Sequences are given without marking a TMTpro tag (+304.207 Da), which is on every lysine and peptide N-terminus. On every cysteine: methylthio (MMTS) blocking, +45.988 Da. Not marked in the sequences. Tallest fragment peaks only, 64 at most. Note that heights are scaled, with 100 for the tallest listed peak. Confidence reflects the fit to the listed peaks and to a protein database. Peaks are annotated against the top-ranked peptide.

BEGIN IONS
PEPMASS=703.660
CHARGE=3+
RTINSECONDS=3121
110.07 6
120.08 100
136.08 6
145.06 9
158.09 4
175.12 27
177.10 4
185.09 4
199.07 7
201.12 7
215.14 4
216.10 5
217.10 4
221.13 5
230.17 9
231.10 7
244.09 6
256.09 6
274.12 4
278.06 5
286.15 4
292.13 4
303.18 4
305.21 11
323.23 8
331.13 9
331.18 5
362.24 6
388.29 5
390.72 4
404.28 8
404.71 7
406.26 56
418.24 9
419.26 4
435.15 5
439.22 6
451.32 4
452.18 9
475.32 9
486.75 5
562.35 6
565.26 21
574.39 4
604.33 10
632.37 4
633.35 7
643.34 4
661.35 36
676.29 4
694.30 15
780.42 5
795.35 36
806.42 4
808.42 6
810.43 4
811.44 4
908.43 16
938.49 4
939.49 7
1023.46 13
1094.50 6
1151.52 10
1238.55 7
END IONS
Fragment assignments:
y1	175.12
y2	303.18
y3	452.18
y4	565.26
y5	694.30
y6	795.35
y7	908.43
y8	1023.46
y9	1094.50
y10	1151.52
y11	1238.55
y1-17	158.09
y2-17	286.15
y3-17	435.15
y5-18	676.29
internal SG	145.06
internal LT	215.14
internal TN	216.10
internal TE	231.10
internal GAD	244.09
internal GFS-18	274.12
internal CQ	278.06
internal GFS	292.13
internal SGAD	331.13
immonium F	120.08
tag ion	305.21
Candidates:
#1 M[+15.9949]TNGFSGADLTEICQR - 0.99
Mods: oxidation on M1
Formula: C80[13C]7H142N22[15N]2O30S3
Theoretical neutral mass: 2107.9661 Da
Cleavages seen: 11 of 15
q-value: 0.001
From protein: Transitional endoplasmic reticulum ATPase (VCP, P55072)
Residues: 678-693
Residues the ladder does not order: M1-F5

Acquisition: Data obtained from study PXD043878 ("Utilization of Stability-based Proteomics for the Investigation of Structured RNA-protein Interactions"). The biological source of the sample is Homo sapiens. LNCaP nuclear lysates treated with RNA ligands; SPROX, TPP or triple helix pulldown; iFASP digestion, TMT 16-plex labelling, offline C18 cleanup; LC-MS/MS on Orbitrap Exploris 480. Conditions of this sample: strain: LNCaP; material: nuclear lysate. The proteins were cleaved with trypsin. Acquisition: HCD on Orbitrap Exploris 480.